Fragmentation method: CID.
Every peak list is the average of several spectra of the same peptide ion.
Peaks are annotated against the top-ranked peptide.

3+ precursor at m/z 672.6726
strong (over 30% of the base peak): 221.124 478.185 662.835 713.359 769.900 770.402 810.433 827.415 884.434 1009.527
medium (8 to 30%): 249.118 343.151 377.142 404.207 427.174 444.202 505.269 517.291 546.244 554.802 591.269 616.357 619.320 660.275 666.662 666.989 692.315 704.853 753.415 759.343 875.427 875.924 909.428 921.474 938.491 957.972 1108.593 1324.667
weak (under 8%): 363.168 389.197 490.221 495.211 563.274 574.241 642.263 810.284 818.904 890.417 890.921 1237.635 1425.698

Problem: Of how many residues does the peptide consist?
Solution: 18 amino acid residues.

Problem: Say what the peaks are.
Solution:
221.124 a2
249.118 b2
343.151 NDL internal
377.142 FND internal
404.207 y3
444.202 NDLT internal
478.185 b4
490.221 FNDL internal
505.269 y9 2+
517.291 y4
554.802 y10 2+
563.274 a5
574.241 b5-NH3
591.269 b5
616.357 y5
619.320 y11 2+
662.835 y12 2+
666.662 precursor-H2O 3+
666.989 precursor-NH3 3+
692.315 b6
704.853 y13-NH3 2+
713.359 y13 2+
753.415 y6
769.900 y14 2+
770.402 y14 2+ 13C
810.433 y7
818.904 y15-NH3 2+
827.415 y15 2+
875.427 y16-H2O 2+
875.924 y16-NH3 2+
884.434 y16 2+
921.474 y8-NH3
938.491 y8
957.972 y17 2+
1009.527 y9
1108.593 y10
1237.635 y11
1324.667 y12
1425.698 y13

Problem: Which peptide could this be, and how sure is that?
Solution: TFNDLTSEVAQGHVLQEK
Conf.: firm, 99%